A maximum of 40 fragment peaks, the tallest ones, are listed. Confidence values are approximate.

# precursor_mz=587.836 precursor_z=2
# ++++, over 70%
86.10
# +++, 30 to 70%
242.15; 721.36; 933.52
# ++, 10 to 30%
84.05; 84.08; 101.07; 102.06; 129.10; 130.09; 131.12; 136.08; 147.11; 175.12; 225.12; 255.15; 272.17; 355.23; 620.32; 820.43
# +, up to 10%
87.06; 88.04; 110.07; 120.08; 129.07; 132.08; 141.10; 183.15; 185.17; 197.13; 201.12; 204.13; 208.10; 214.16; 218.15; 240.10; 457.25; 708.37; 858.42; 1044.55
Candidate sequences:
- LQLVTYGQPR (prob. 99%)
Modifications: none
Monoisotopic mass: 1173.6506 Da
Intensity explained: 70%
Cleavages seen: 7 of 9
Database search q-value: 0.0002
Measured neutral mass: 1173.657 Da
Explained peaks: {"imm. Q-NH3": 84.05, "imm. L/I": 86.10, "imm. Q": 101.07, "imm. Y": 136.08, "y1": 175.12, "internal VT": 201.12, "a2": 214.16, "b2-NH3": 225.12, "b2": 242.15, "y2-NH3": 255.15, "y2": 272.17, "b3": 355.23, "y4": 457.25, "y5": 620.32, "y6": 721.36, "y7": 820.43, "y8": 933.52, "y9-NH3": 1044.55}

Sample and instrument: The runs appear to be proteomic (1 µg total) injections of what may be sand samples, possibly extracted with acetic acid. They fall into two groups (e1 and e2) with three runs each. The peptides come from proteins digested with trypsin. Method used for fragmentation: HCD.